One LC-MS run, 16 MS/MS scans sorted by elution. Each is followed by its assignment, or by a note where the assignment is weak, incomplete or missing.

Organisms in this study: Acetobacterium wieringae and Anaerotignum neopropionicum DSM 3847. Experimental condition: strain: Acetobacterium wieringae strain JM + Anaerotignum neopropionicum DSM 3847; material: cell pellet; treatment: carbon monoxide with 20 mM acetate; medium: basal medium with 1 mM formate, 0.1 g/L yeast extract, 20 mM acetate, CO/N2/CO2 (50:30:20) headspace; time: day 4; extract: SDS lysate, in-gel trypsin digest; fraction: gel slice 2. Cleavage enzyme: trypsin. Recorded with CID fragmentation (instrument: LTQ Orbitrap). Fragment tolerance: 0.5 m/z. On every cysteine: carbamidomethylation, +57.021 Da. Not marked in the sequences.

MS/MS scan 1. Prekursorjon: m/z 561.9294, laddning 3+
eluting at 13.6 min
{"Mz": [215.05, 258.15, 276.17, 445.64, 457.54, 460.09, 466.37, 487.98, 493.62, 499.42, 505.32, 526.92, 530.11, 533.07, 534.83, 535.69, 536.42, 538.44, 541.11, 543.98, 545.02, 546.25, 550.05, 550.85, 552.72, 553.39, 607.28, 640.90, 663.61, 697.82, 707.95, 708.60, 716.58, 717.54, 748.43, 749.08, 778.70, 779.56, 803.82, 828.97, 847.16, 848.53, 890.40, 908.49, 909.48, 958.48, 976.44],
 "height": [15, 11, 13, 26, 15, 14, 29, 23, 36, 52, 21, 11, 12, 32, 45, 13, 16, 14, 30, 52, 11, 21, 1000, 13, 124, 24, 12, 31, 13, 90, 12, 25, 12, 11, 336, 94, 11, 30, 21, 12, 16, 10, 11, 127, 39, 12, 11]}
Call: STTNM[Oxidation]SDEEIDKAVK
Chance of being right: 0.90
Fragment assignments: 466.37 = y8^2, 499.42 = y13^3, 640.90 = y11^2, 697.82 = y12^2, 748.43 = y13^2

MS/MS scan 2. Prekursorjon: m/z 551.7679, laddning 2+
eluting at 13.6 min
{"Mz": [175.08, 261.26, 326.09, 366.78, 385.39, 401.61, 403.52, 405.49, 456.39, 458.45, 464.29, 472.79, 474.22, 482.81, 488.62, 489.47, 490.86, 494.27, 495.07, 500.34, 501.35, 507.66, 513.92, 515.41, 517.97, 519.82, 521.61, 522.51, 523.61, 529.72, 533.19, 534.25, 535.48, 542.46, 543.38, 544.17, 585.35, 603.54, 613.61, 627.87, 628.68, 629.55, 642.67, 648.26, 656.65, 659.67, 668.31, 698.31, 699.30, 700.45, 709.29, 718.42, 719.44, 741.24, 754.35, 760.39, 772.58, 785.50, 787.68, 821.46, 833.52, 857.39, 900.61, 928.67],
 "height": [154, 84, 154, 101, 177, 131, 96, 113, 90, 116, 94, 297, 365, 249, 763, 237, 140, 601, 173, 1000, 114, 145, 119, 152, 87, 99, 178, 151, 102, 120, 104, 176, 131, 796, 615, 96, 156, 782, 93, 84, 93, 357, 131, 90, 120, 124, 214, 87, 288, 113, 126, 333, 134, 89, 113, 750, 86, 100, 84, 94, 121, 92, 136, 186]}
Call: RIDDEMPAR
Chance of being right: 0.99
Taxon: Acetobacterium wieringae
Fragment assignments: 175.08 = y1, 385.39 = b3, 474.22 = y4, 500.34 = b4, 501.35 = b4+i, 542.46 = parent-H2O^2, 603.54 = y5, 629.55 = b5, 718.42 = y6, 719.44 = y6+i, 760.39 = b6, 833.52 = y7, 857.39 = b7

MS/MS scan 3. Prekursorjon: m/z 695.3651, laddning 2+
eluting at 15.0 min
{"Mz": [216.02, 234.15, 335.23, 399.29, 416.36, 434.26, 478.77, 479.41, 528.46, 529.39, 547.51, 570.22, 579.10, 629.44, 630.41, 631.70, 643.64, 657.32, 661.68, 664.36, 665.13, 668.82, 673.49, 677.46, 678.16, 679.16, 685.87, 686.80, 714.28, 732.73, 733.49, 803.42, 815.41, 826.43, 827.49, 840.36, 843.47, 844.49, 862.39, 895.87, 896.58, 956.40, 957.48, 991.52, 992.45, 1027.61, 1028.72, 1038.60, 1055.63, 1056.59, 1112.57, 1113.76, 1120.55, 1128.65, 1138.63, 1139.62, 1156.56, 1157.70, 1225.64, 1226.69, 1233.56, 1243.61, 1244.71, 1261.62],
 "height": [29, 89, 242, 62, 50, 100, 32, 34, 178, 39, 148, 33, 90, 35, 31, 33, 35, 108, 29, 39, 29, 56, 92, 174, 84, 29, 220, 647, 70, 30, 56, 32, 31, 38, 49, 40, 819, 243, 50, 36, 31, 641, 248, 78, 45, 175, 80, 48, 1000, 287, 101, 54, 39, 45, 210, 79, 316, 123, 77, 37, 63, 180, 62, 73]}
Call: RLEEEGEIVTSK
Chance of being right: 0.99
Taxon: Acetobacterium wieringae
Fragment assignments: 234.15 = y2, 335.23 = y3, 399.29 = b3, 434.26 = y4, 528.46 = b9^2 or b4, 547.51 = y5, 629.44 = a5, 657.32 = b5, 686.80 = parent-H2O^2, 714.28 = b6, 733.49 = y7, 815.41 = a7, 826.43 = b7-NH3, 843.47 = b7, 862.39 = y8, 956.40 = b8, 957.48 = b8+i, 991.52 = y9, 992.45 = y9+i, 1027.61 = a9, 1038.60 = b9-NH3, 1055.63 = b9, 1056.59 = b9+i, 1120.55 = y10, 1128.65 = a10, 1138.63 = b10-H2O, 1156.56 = b10, 1157.70 = b10+i, 1225.64 = b11-H2O, 1233.56 = y11, 1243.61 = b11, 1244.71 = b11+i

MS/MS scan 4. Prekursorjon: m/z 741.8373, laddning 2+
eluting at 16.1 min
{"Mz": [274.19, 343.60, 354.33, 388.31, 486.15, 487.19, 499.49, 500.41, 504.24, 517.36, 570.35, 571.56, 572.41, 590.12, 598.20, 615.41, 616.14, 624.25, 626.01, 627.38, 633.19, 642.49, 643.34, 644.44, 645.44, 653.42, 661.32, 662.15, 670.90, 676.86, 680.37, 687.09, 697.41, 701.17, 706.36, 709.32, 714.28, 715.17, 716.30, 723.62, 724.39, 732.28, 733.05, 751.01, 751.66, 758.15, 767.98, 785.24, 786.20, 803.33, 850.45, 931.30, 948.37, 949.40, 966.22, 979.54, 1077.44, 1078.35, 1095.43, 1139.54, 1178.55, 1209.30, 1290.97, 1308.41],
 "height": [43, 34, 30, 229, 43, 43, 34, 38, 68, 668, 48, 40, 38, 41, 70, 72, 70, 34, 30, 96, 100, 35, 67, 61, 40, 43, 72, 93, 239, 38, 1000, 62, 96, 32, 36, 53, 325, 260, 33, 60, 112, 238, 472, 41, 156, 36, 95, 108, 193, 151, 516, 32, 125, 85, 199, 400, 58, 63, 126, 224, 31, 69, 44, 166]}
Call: AASNCEVAYENVR
Chance of being right: 0.99
Taxon: Anaerotignum neopropionicum
Fragment assignments: 274.19 = y2, 388.31 = y3, 486.15 = b5-H2O, 504.24 = b5, 517.36 = y4, 570.35 = y9^2, 616.14 = b6-NH3, 627.38 = y10^2, 633.19 = b6, 670.90 = y11^2, 680.37 = y5, 697.41 = y12-H2O^2, 706.36 = y12^2, 714.28 = b7-H2O, 732.28 = b7, 733.05 = parent-H2O^2, 785.24 = b8-H2O, 803.33 = b8, 850.45 = y7, 948.37 = b9-H2O, 979.54 = y8, 1077.44 = b10-H2O, 1078.35 = b10-NH3, 1095.43 = b10, 1139.54 = y9

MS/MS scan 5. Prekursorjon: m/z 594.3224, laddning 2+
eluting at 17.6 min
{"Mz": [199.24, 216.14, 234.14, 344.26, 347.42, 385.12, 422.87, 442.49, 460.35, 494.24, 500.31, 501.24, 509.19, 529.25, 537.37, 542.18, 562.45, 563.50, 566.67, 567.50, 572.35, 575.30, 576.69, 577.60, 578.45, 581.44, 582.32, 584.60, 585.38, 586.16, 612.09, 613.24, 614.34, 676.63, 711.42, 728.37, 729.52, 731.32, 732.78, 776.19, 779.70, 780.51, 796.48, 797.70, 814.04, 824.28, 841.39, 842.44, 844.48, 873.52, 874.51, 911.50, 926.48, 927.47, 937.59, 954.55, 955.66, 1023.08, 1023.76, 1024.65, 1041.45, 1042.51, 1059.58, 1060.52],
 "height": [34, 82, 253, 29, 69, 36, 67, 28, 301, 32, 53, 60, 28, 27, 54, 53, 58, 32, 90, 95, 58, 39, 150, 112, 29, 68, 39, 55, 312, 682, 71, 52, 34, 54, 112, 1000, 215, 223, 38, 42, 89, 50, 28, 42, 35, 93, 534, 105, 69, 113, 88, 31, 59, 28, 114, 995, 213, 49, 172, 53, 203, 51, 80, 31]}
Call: NGGDRIDIISK
Chance of being right: 0.99
Taxon: Acetobacterium wieringae
Fragment assignments: 216.14 = y2-H2O, 234.14 = y2, 344.26 = b4, 422.87 = y7^2, 460.35 = y4, 500.31 = b5, 537.37 = y10^2, 575.30 = y5, 585.38 = parent-H2O^2, 586.16 = parent-NH3^2, 728.37 = b7, 729.52 = b7+i, 841.39 = b8, 842.44 = b8+i, 844.48 = y7, 926.48 = a9, 937.59 = b9-NH3, 954.55 = b9, 955.66 = b9+i, 1041.45 = b10, 1042.51 = b10+i

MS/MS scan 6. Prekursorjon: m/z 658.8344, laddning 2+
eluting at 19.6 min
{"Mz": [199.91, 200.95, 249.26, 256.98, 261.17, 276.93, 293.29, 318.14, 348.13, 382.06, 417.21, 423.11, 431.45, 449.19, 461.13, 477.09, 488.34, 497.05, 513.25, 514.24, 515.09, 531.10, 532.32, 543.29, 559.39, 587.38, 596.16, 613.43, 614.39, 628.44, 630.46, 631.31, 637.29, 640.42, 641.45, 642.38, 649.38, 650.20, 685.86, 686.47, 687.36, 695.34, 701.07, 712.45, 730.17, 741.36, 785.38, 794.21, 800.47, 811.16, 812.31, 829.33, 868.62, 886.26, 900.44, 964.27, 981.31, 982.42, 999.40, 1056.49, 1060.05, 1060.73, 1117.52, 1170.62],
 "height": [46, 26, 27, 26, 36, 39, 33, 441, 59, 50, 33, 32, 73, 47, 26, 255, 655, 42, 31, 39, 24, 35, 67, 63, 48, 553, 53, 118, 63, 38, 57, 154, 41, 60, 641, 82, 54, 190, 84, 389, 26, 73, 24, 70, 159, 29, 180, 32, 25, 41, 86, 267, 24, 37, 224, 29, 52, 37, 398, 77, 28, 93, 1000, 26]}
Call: AQGCDVVVGIGGGK
Chance of being right: 0.99
Fragment assignments: 256.98 = b3, 261.17 = y3, 318.14 = y4, 417.21 = b4, 488.34 = y6, 514.24 = b5-H2O, 532.32 = b5, 559.39 = y12^2, 587.38 = y7, 613.43 = b6-H2O, 614.39 = b6-H2O+i, 631.31 = b6, 686.47 = y8, 687.36 = y8+i, 730.17 = b7, 785.38 = y9, 812.31 = b8-NH3, 829.33 = b8, 886.26 = b9, 900.44 = y10, 981.31 = b10-H2O, 999.40 = b10, 1056.49 = b11, 1060.73 = y11, 1117.52 = y12, 1170.62 = b13

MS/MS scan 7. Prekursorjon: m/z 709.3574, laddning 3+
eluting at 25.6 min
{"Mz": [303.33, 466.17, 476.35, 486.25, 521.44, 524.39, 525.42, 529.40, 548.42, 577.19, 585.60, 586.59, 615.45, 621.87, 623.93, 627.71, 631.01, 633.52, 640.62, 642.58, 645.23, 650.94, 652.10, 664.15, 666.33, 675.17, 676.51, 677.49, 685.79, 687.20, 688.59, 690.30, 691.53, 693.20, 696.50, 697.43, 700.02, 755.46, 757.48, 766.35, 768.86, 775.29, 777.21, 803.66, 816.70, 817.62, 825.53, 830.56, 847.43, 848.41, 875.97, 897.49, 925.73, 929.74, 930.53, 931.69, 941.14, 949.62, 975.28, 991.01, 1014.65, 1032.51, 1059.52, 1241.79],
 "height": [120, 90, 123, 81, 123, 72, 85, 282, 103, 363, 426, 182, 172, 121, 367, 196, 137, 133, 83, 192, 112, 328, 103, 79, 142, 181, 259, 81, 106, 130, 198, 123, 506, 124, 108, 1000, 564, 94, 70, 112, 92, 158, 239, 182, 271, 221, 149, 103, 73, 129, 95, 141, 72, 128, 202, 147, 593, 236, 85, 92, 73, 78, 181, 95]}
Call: EKIDFTIQDSTATVTNTNK
Chance of being right: 0.99
Taxon: Anaerotignum neopropionicum
Fragment assignments: 476.35 = y4, 486.25 = b4, 577.19 = y5, 633.52 = b5, 640.62 = y12^2, 676.51 = y6, 677.49 = y6+i, 775.29 = b14^2, 847.43 = b7, 848.41 = y8, 949.62 = y9

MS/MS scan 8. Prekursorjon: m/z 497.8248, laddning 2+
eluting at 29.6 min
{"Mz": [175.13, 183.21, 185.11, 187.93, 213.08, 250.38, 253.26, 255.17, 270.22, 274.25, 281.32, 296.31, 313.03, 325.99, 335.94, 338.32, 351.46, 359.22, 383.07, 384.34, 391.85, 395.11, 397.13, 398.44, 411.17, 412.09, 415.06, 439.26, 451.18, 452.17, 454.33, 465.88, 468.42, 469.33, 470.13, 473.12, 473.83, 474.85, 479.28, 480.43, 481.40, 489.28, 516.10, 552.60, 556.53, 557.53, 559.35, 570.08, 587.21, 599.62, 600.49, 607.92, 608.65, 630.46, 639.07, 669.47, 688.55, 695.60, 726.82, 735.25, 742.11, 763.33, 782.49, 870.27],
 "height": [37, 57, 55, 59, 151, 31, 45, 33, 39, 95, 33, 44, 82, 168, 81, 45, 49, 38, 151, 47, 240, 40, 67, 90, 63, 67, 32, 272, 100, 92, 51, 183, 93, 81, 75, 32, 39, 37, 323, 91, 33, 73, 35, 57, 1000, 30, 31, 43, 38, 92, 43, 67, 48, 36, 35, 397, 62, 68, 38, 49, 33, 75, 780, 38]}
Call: VILIGPGIGR
Chance of being right: 0.99
Fragment assignments: 175.13 = y1, 185.11 = a2, 213.08 = b2, 325.99 = b3, 391.85 = y8^2, 439.26 = b4, 556.53 = y6, 557.53 = y6+i, 669.47 = y7, 763.33 = b8, 782.49 = y8

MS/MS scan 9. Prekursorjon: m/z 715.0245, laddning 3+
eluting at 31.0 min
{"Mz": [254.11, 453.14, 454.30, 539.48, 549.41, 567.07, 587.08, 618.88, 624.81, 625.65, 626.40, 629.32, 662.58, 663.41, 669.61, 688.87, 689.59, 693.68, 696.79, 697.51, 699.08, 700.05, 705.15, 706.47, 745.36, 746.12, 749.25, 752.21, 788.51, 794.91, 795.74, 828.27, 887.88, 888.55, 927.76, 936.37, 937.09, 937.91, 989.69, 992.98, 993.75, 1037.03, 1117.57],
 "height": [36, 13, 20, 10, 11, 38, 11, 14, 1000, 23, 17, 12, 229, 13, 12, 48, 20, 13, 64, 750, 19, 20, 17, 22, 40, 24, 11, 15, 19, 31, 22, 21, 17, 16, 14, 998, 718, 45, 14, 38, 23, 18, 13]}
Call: ASIPGEVIPSKEFYDYEAK
Chance of being right: 0.90
Fragment assignments: 624.81 = y16^3, 662.58 = y17^3, 688.87 = y11^2, 745.36 = y12^2, 794.91 = y13^2, 936.37 = y16^2, 992.98 = y17^2

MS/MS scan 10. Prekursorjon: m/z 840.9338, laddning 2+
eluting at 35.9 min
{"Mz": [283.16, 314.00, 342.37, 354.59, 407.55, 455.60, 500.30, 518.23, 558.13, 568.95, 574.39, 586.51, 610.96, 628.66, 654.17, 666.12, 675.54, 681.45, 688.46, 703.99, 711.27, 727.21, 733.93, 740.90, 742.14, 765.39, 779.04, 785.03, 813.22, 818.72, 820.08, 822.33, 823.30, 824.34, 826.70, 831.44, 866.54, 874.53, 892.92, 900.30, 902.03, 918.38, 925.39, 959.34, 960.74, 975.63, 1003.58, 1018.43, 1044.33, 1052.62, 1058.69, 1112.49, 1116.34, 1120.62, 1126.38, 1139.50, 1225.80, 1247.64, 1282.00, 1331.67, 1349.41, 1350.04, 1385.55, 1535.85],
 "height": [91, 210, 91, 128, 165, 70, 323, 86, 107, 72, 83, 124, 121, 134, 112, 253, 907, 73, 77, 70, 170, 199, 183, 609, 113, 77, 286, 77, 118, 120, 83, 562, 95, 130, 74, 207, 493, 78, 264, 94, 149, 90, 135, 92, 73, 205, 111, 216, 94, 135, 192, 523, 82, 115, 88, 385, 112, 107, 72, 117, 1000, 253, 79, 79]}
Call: VTMPISSVSVDAFEAK
Chance of being right: 0.90
Taxon: Anaerotignum neopropionicum
Fragment assignments: 314.00 = b3-H2O, 675.54 = y13^2, 688.46 = a7, 740.90 = y14^2, 866.54 = y8, 874.53 = a9, 1052.62 = y10, 1116.34 = b11, 1139.50 = y11, 1331.67 = y13-H2O, 1349.41 = y13

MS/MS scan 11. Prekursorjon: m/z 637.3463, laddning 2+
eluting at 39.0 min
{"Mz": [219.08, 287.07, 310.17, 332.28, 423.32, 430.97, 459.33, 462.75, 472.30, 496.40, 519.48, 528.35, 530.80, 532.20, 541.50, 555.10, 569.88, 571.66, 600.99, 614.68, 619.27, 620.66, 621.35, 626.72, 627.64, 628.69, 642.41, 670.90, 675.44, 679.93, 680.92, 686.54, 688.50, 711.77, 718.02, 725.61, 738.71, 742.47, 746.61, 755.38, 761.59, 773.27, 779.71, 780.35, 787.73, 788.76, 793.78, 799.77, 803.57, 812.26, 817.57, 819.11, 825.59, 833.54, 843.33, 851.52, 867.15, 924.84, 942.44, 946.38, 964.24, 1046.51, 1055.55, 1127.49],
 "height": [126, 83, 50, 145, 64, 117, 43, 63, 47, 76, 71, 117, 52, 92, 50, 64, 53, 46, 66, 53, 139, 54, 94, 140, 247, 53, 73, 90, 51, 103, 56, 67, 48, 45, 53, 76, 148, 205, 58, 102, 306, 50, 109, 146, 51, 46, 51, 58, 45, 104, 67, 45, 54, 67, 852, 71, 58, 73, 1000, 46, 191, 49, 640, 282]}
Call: AFIVTDGFLYK
Chance of being right: 0.99
Taxon: Anaerotignum neopropionicum
Fragment assignments: 219.08 = b2, 310.17 = y2, 332.28 = b3, 423.32 = y3, 430.97 = b4, 528.35 = y9^2, 532.20 = b5, 619.27 = a6, 742.47 = y6, 843.33 = y7, 851.52 = b8, 942.44 = y8, 946.38 = b9-H2O, 964.24 = b9, 1055.55 = y9, 1127.49 = b10

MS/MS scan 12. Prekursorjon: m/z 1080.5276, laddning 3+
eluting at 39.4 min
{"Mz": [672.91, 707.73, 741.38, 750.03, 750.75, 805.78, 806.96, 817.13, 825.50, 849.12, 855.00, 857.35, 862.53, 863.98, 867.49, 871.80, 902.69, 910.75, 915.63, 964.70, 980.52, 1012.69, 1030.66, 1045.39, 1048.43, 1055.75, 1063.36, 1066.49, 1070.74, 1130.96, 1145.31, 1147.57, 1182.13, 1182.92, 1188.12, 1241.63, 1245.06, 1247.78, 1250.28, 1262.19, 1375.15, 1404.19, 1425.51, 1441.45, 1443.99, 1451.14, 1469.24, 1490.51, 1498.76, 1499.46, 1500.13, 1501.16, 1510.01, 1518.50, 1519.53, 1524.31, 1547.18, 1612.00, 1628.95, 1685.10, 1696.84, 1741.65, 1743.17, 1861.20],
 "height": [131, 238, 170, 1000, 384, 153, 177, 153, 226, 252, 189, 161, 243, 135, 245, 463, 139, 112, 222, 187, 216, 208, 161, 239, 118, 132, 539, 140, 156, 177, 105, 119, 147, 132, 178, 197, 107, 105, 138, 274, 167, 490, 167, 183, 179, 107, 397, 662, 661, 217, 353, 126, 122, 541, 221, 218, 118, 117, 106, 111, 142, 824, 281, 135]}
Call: THTDIDAIICNDSTALPGQAQAVENLGMVGK
Chance of being right: 0.90
Taxon: Anaerotignum neopropionicum
Fragment assignments: 672.91 = y13^2, 750.03 = y15^2, 862.53 = b16-H2O^2, 867.49 = b8, 871.80 = b16^2, 980.52 = b9, 1012.69 = b19^2, 1048.43 = b20^2, 1130.96 = y22^2, 1147.57 = b22^2, 1188.12 = b23-H2O^2, 1375.15 = b26^2, 1451.14 = y28^2, 1469.24 = b28^2, 1498.76 = y15, 1518.50 = b29^2, 1547.18 = b30^2, 1612.00 = y16, 1741.65 = b16

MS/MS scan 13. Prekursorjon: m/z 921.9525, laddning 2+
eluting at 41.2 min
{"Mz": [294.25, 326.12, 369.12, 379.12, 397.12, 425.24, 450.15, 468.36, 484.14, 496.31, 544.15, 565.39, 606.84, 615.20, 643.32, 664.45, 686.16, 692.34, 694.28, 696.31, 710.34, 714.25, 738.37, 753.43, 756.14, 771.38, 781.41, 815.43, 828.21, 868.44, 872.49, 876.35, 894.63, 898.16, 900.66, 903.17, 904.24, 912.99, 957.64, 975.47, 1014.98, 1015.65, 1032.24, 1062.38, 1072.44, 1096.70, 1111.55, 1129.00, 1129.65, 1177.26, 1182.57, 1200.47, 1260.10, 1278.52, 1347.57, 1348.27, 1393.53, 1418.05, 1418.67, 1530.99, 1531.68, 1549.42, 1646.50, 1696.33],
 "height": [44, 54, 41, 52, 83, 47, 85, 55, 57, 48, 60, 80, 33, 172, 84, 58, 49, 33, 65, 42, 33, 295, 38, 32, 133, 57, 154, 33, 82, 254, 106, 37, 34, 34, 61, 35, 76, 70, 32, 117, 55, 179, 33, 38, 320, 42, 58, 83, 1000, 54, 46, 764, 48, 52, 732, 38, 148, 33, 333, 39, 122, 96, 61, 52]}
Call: VPDLAFAGGFSSEDGVFK
Chance of being right: 0.99
Fragment assignments: 397.12 = a4, 425.24 = b4, 450.15 = y4, 468.36 = a5, 496.31 = b5, 615.20 = a6, 643.32 = b6, 694.28 = y6, 696.31 = b7-H2O, 714.25 = b7, 753.43 = b8-H2O, 771.38 = b8, 781.41 = y7, 828.21 = b9, 868.44 = y8, 872.49 = y17^2, 912.99 = parent-H2O^2, 975.47 = b10, 1015.65 = y9, 1062.38 = b11, 1072.44 = y10, 1111.55 = y11-H2O, 1129.65 = y11, 1182.57 = y12-H2O, 1200.47 = y12, 1278.52 = b13, 1347.57 = y13, 1393.53 = b14, 1418.67 = y14, 1531.68 = y15, 1549.42 = b16

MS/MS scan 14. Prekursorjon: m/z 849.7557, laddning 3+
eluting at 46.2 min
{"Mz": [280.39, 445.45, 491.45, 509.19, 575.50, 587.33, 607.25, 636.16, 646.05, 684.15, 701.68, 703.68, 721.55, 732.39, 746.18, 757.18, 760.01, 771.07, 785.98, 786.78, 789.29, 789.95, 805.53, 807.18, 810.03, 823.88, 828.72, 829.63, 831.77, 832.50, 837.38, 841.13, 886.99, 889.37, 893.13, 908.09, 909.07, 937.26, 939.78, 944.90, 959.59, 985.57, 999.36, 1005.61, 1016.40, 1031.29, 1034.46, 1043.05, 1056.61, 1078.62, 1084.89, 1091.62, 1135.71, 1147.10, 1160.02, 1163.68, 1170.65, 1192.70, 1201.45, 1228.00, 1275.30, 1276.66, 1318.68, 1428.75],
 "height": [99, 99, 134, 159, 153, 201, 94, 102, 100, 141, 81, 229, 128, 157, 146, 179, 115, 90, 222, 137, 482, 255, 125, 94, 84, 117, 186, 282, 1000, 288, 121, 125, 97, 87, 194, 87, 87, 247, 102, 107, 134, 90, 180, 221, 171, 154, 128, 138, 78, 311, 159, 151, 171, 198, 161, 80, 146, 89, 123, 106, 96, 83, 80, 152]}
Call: GGKEMAEFGPDWIVAIGGGSALDAAK
Chance of being right: 0.90
Taxon: Acetobacterium wieringae
Fragment assignments: 732.39 = y8, 785.98 = b15-H2O^2, 789.29 = y9, 889.37 = b9-H2O, 937.26 = b19^2, 959.59 = y11, 1016.40 = b21^2, 1201.45 = b25^2, 1428.75 = y15

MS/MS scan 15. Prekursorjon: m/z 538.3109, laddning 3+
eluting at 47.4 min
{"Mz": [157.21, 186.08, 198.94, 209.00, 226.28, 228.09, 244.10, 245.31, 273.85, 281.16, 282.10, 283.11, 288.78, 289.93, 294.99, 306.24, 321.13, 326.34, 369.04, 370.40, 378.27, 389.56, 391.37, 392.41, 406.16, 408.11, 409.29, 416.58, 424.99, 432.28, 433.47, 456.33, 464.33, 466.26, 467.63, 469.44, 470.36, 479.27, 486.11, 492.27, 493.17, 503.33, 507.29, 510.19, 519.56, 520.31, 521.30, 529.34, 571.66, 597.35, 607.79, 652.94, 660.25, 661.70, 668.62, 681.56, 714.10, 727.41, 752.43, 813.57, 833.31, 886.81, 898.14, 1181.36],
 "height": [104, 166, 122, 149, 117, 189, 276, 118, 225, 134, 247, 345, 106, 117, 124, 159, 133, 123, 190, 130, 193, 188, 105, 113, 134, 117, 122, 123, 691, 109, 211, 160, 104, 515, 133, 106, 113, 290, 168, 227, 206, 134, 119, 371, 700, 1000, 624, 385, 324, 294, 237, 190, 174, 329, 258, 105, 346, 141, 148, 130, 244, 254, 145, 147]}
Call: GEAVVVTAEEVIGIVK
Chance of being right: 0.90
Fragment assignments: 228.09 = y2-H2O, 456.33 = b5, 479.27 = y9^2, 529.34 = y5, 714.10 = y14^2, 727.41 = b8

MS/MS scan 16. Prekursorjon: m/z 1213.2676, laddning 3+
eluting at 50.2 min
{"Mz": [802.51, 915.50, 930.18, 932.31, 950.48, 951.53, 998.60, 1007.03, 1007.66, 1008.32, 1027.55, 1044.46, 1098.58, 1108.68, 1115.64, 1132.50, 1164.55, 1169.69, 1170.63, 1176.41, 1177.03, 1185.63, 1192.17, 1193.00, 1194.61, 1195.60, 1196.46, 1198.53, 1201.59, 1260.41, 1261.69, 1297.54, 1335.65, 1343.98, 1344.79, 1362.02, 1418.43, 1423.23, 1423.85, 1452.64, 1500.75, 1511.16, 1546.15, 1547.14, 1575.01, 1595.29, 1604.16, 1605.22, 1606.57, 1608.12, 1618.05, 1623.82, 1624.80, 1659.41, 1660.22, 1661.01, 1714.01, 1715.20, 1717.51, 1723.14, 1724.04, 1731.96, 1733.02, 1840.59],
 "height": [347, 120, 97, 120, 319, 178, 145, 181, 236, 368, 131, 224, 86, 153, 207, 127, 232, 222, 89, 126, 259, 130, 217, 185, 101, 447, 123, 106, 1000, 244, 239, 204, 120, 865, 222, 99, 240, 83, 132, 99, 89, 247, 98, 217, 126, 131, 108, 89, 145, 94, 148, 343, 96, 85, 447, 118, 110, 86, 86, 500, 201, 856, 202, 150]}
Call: LGFIGPM[Oxidation]TGDAAIYGSSAEEGAQLAVAEINAAGGIDGK
Chance of being right: 0.60
Could also be: something else - 0.40
Fragment assignments: 802.51 = y9, 915.50 = y10, 1044.46 = y11, 1098.58 = y12-NH3, 1115.64 = y12, 1177.03 = b24^2, 1297.54 = b27^2, 1362.02 = b28^2, 1423.85 = b14, 1511.16 = b31^2, 1547.14 = b32^2, 1604.16 = y34^2 or b34^2, 1660.22 = b35^2